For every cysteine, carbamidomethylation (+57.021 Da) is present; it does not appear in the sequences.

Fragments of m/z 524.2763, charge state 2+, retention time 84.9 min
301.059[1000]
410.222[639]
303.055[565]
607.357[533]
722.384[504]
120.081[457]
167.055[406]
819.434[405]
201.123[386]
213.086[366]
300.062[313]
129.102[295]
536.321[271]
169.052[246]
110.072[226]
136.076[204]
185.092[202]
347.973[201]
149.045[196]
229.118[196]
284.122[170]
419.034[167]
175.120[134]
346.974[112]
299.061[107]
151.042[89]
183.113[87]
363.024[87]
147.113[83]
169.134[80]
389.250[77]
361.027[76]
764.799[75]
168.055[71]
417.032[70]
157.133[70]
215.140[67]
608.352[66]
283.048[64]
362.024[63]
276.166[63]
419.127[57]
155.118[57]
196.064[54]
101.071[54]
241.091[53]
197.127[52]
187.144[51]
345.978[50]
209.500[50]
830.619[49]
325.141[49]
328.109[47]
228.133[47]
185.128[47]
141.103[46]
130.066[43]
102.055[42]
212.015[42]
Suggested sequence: IDPDAFITR, 99%
Mods: none; Matched intensity: 37%; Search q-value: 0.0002; Source protein: Stalled ribosome sensor GCN1 (Gcn1, E9PVA8); Residues: 696-704; Stretches of unproven order: I1-D2
Ion assignments:
  120.081 immonium F
  175.120 y_1
  201.123 a_2
  229.118 b_2
  276.166 y_2
  284.122 int PDA
  389.250 y_3
  410.222 y_7 2+
  536.321 y_4
  607.357 y_5
  722.384 y_6
  819.434 y_7

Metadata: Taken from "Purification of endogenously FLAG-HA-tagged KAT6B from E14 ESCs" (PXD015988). In terms of species, the sample is from Mus musculus. Sample conditions: strain: E14 embryonic stem cells; material: nuclear extract; genotype: endogenous N-terminal FLAG-HA-tagged Kat6b; treatment: FLAG affinity purification, bait KAT6B; extract: anti-FLAG pull-down eluate, in-gel trypsin digest. Digestion: trypsin. Instrument = Orbitrap Fusion Lumos; fragmentation = HCD.